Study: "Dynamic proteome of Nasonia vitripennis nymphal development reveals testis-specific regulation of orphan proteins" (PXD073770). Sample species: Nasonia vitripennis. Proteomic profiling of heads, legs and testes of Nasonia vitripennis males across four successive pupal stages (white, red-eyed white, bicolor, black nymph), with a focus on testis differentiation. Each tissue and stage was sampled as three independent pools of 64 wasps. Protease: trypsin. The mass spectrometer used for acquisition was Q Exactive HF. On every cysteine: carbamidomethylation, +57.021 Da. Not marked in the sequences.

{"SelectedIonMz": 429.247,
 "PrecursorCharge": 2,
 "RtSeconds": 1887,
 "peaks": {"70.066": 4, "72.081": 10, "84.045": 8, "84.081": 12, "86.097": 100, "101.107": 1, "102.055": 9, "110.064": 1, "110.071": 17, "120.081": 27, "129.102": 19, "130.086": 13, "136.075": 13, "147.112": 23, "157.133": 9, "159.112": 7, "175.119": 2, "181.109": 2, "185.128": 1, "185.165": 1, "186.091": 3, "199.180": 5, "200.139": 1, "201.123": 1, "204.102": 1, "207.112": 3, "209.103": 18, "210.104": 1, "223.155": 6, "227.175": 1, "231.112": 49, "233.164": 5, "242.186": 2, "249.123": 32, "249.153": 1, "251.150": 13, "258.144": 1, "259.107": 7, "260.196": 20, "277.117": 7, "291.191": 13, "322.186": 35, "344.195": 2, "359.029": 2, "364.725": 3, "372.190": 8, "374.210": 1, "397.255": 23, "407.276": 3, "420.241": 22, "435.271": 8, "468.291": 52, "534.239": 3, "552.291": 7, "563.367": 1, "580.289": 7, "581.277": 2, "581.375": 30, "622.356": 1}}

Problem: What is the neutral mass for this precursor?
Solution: Applying (m/z − 1.00728) × 2 yields 856.479 Da.

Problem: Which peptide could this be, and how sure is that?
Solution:
#1 EFLAHIK - almost certain, 99%

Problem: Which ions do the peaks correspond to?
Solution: y1 (147.112); y2 (260.196); y3 (397.255); y4 (468.291); y5 (581.375); y5(2+) (291.191); y6(2+) (364.725); b2 (277.117); y1-18 (129.102); y1-17 (130.086); y2-18 (242.186); b2-18 (259.107); b3-18 (372.190); b5-18 (580.289); a1 (102.055); a2 (249.123); precursor-18(2+) (420.241); LA-28 internal (157.133); AH-28 internal (181.109); LA internal (185.128); AH internal (209.103); HI-28 internal (223.155); HI internal (251.150); LAH internal (322.186); LAHI internal (435.271); immonium E-18 (84.045); immonium K-17 (84.081); immonium L/I (86.097); immonium K (101.107); immonium H (110.071); immonium F (120.081)

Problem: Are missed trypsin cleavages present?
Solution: It has none.

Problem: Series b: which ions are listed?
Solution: b2.

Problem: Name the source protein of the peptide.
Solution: ATP synthase subunit alpha (100118763, A0A7M6UW39), residues 503 to 509.

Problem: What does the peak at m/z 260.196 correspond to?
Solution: m/z: 260.196 | Ion: y2 | Description: the last 2 residues (IK), charge 1+